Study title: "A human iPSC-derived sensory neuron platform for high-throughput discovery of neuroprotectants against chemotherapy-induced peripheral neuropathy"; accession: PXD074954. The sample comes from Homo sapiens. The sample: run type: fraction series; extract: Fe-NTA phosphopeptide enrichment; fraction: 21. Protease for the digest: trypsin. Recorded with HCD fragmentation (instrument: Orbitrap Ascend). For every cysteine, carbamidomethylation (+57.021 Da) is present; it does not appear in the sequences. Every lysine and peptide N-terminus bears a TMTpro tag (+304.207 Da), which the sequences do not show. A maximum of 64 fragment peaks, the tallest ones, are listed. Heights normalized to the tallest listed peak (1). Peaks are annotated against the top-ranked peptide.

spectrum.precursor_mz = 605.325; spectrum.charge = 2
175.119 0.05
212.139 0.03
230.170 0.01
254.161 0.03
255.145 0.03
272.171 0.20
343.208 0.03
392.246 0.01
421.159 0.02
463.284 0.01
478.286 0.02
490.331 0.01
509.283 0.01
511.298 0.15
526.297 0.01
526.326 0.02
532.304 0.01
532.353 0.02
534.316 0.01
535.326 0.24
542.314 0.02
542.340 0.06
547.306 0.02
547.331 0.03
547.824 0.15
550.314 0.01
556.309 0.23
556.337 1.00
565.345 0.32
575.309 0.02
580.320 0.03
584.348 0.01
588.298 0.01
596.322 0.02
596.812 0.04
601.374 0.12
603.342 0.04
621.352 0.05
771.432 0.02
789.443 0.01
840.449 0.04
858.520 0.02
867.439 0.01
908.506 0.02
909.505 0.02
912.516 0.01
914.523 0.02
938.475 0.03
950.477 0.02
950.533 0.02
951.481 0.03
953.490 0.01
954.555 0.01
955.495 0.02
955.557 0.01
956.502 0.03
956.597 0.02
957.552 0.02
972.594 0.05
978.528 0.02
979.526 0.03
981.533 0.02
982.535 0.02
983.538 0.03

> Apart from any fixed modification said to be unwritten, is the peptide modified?
Yes, the peptide bears phosphorylation on S3.

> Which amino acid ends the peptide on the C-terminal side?
Arginine, written R.

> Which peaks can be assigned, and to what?
556.337 is precursor-H3PO4++, 272.171 is y2+, 511.298 is y5+, 601.374 is b3-H3PO4+, 175.119 is y1+, 596.812 is precursor-NH3++, 938.475 is b6+, 254.161 is y2-H2O+, 255.145 is y2-NH3+, 580.320 is y6-H3PO4+, 343.208 is y3+, 596.322 is precursor-H2O++, 421.159 is int RS[Phospho]P, 532.353 is b2+, 867.439 is b5+

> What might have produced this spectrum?
ARS[Phospho]PAAPR
Conf.: 99%

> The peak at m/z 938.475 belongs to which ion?
The peak at m/z 938.475 is b6+: the first 6 residues (ARSPAA), charge 1+.

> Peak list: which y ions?
y1, y2, y3 and y5.

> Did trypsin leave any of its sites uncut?
n = 1; after R2.